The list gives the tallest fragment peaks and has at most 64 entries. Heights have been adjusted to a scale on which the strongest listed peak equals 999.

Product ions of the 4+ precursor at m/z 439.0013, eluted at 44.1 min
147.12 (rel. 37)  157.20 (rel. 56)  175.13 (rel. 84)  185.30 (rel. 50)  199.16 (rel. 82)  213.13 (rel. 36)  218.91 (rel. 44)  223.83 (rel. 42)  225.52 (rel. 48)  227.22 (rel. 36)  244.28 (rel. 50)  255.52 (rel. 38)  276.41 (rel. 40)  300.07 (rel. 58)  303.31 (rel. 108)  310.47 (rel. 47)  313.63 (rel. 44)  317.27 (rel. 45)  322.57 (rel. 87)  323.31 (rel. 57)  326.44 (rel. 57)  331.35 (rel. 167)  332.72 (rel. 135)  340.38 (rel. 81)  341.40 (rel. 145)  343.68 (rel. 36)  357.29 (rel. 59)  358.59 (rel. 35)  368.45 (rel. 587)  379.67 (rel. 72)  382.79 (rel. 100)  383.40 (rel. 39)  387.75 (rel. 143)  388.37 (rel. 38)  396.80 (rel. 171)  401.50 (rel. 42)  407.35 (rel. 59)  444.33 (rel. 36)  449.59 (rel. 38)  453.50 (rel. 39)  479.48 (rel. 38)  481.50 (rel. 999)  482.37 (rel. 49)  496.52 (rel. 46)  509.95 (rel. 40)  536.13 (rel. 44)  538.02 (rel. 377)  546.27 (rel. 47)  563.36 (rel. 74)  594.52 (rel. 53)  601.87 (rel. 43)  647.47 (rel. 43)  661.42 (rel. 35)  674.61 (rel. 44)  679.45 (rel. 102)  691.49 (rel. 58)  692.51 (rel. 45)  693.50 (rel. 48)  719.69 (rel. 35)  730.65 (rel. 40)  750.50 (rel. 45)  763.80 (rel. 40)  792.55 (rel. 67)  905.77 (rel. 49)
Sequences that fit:
1) TPHQSQLLIAGYLRR, probability 0.99
Modified residues: none | Formula: C78H129N25O21 | Precursor mass error: -1.9 ppm | Share of listed intensity explained: 55% | Measured neutral mass: 1751.976 Da | Order not fixed by the main ion series: T1-P2, H3-Q6, G11-L13
Peak identities:
147.12 (rel. 37) [?]  157.20 (rel. 56) [?]  175.13 (rel. 84) [y1]  185.30 (rel. 50) [?]  199.16 (rel. 82) [b2]  213.13 (rel. 36) [?]  218.91 (rel. 44) [?]  223.83 (rel. 42) [?]  225.52 (rel. 48) [?]  227.22 (rel. 36) [?]  244.28 (rel. 50) [?]  255.52 (rel. 38) [?]  276.41 (rel. 40) [?]  300.07 (rel. 58) [?]  303.31 (rel. 108) [?]  310.47 (rel. 47) [?]  313.63 (rel. 44) [?]  317.27 (rel. 45) [?]  322.57 (rel. 87) [?]  323.31 (rel. 57) [?]  326.44 (rel. 57) [?]  331.35 (rel. 167) [y2]  332.72 (rel. 135) [y5++]  340.38 (rel. 81) [b6++]  341.40 (rel. 145) [?]  343.68 (rel. 36) [?]  357.29 (rel. 59) [?]  358.59 (rel. 35) [?]  368.45 (rel. 587) [y6++]  379.67 (rel. 72) [?]  382.79 (rel. 100) [?]  383.40 (rel. 39) [?]  387.75 (rel. 143) [b7-H2O++]  388.37 (rel. 38) [?]  396.80 (rel. 171) [b7++]  401.50 (rel. 42) [?]  407.35 (rel. 59) [?]  444.33 (rel. 36) [?]  449.59 (rel. 38) [?]  453.50 (rel. 39) [b8++]  479.48 (rel. 38) [?]  481.50 (rel. 999) [y8++]  482.37 (rel. 49) [?]  496.52 (rel. 46) [?]  509.95 (rel. 40) [b9++]  536.13 (rel. 44) [?]  538.02 (rel. 377) [y9++]  546.27 (rel. 47) [?]  563.36 (rel. 74) [?]  594.52 (rel. 53) [?]  601.87 (rel. 43) [?]  647.47 (rel. 43) [?]  661.42 (rel. 35) [b6-H2O]  674.61 (rel. 44) [?]  679.45 (rel. 102) [b6]  691.49 (rel. 58) [?]  692.51 (rel. 45) [?]  693.50 (rel. 48) [?]  719.69 (rel. 35) [?]  730.65 (rel. 40) [?]  750.50 (rel. 45) [?]  763.80 (rel. 40) [?]  792.55 (rel. 67) [b7]  905.77 (rel. 49) [?]

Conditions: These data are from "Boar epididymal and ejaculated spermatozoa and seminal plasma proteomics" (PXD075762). Source species: Sus scrofa domesticus. Sample conditions: strain: Pietrain; material: epididymal spermatozoa; health: mature fertile; fraction: gel band 14; extract: SDS extraction, SDS-PAGE in-gel tryptic digest. Digestion: trypsin. Setup: LTQ Orbitrap Velos, CID. Fragment tolerance: 0.5 m/z.